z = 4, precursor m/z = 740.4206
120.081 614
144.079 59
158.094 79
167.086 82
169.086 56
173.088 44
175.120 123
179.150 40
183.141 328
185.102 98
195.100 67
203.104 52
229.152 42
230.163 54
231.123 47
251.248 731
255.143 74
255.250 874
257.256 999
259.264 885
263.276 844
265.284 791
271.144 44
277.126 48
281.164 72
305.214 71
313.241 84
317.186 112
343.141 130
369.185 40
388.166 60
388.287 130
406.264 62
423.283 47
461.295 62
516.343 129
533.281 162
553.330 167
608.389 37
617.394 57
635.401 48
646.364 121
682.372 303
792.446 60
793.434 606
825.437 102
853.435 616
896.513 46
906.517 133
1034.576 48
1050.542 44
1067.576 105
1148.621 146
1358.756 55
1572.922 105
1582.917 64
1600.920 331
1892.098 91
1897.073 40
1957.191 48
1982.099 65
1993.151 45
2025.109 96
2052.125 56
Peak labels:
imm F 120.081
y1-NH3 158.094
y1 175.120
y2-NH3 255.143
whole tag 305.214
y3-NH3 369.185
b1 406.264
y4 533.281
b2 553.330
int. TTK[+304.2071]-H2O 617.394
int. TTK[+304.2071] 635.401
y5 646.364
b3 682.372
b9-NH3^2+ 792.446
y6 793.434
a5 825.437
b5 853.435
y7 906.517
y9 1034.576
b7-NH3 1050.542
b7 1067.576
y10 1148.621
y12 1358.756
a9 1572.922
b9-H2O 1582.917
b9 1600.920
y14 1892.098
b13 1982.099
y15 1993.151
Sequences that fit:
  [+304.2071]-TFEGNLTTK[+304.2071]PINGAIFIFNPR [99%]
PTMs: a TMTpro tag on the N-terminus and a TMTpro tag on K9
Molecular formula: C125[13C]14H218N30[15N]4O36
Calculated monoisotopic mass: 2957.6624 Da
Cleavages seen: 15 of 20
Stretches of unproven order: G4-N5, T8-K9, P10-I11, F18-P20

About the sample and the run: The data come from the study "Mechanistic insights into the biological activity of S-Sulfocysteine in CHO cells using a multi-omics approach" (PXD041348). The material is from Cricetulus griseus. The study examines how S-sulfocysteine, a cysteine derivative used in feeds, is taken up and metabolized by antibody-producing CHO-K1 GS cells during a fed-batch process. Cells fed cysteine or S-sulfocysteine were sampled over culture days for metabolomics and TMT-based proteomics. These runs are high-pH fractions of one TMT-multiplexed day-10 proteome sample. Sample conditions: run type: fraction series; strain: CHO-K1 GS; material: cells; extract: tryptic peptides, high pH reversed-phase fraction; fraction: fraction 4. Proteolytic enzyme: trypsin. MS used: timsTOF Pro.